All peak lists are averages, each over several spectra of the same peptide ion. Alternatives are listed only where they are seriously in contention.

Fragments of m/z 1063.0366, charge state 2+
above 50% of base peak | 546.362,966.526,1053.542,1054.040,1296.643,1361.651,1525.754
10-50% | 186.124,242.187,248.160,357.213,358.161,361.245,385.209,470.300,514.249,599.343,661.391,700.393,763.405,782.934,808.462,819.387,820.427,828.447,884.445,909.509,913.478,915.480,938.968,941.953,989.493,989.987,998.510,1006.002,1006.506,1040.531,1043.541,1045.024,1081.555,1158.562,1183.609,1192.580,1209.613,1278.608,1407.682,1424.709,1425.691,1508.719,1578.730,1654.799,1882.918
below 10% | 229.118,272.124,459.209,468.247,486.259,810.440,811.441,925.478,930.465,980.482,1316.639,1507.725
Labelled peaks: 248.160 is y2 +TK | 361.245 is y3 +L | 1425.691 is y12 | 1006.506 is y17++ | 242.187 is b2 +LK | 357.213 is b3 +D | 470.300 is b4 +L | 599.343 is b5 +E | 700.393 is b6 +T | 828.447 is b7 +Q | 915.480 is b8 +S | 1043.541 is b9 +Q | 1158.562 is b10 +D | 1316.639 is b12 +GT | 989.987 is b17++ | 1192.580 is y10-H2O | 1407.682 is y12-H2O | 1508.719 is y13-H2O | 819.387 is y14-H2O++ | 810.440 is b7-H2O | 930.465 is b16-H2O++ | 1054.040 is precursor-H2O++ | 358.161 is int DLE | 459.209 is int DLET | 486.259 is int KDLE | 811.441 is b7-H2O 13C
Top hit: LKDLETQSQDGTFEK[Carboxy]LTK (confidence 0.99)
PTMs: carboxylation on K15
Monoisotopic mass: 2124.0586 Da
Intensity explained: 36%
Bond coverage: 14 of 17
Residues whose order the peaks leave open: G11-T12, F13-K15

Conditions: Sample from Escherichia coli. Fragmentation was carried out by HCD.